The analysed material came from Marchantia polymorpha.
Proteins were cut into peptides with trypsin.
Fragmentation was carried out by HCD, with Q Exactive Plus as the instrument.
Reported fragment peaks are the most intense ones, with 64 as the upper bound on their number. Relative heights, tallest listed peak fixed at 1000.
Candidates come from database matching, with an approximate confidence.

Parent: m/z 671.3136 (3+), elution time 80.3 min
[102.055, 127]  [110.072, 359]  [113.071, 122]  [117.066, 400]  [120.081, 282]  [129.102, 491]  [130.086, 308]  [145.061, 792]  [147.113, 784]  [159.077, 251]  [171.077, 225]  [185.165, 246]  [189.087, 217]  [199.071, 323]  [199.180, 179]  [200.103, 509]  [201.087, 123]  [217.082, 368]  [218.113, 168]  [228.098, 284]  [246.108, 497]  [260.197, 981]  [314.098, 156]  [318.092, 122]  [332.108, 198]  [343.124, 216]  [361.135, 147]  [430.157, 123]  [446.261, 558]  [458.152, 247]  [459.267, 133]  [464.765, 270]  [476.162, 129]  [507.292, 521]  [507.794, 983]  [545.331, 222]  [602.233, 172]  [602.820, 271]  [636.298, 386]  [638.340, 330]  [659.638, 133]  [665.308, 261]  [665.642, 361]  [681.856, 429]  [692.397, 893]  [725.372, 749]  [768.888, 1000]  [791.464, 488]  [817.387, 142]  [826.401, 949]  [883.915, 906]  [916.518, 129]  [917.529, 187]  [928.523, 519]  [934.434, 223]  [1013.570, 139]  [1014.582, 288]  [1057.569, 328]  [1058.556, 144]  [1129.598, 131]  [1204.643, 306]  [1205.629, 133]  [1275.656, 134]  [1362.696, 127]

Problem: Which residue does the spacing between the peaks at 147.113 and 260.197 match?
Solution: A residue mass of 113.084, that of leucine or isoleucine (L/I), matches the observed gap of 113.084.

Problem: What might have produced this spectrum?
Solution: SGTDDSSSAFEHVFVGEIK [0.99]

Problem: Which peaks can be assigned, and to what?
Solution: 147.11 -> y1 +K | 260.20 -> y2 +I | 446.26 -> y4 +GE | 545.33 -> y5 +V | 692.40 -> y6 +F | 791.46 -> y7 +V | 928.52 -> y8 +H | 464.77 -> y8++ | 1057.57 -> y9 +E | 1204.64 -> y10 +F | 602.82 -> y10++ | 638.34 -> y11++ +A | 1362.70 -> y12 +S | 681.86 -> y12++ | 725.37 -> y13++ +S | 768.89 -> y14++ +S | 826.40 -> y15++ +D | 883.92 -> y16++ +D | 934.43 -> y17++ +T | 145.06 -> b2 +SG | 246.11 -> b3 +T | 361.14 -> b4 +D | 476.16 -> b5 +D | 129.10 -> y1-H2O | 130.09 -> y1-NH3 | 228.10 -> b3-H2O | 343.12 -> b4-H2O | 458.15 -> b5-H2O | 602.23 -> b12-H2O++ | 117.07 -> a2 | 218.11 -> a3 | 665.31 -> parent-H2O+++ | 665.64 -> parent-NH3+++ | 159.08 -> internal GT | 189.09 -> internal TD-CO | 199.07 -> internal TD-H2O | 217.08 -> internal TD | 314.10 -> internal TDD-H2O | 318.09 -> internal DDS | 332.11 -> internal TDD | 102.06 -> immonium E | 110.07 -> immonium H | 120.08 -> immonium F

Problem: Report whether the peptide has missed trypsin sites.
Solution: None were missed.

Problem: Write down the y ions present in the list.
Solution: y1, y2, y4, y5, y6, y7, y8, y9, y10, y11, y12, y13, y14, y15, y16 and y17.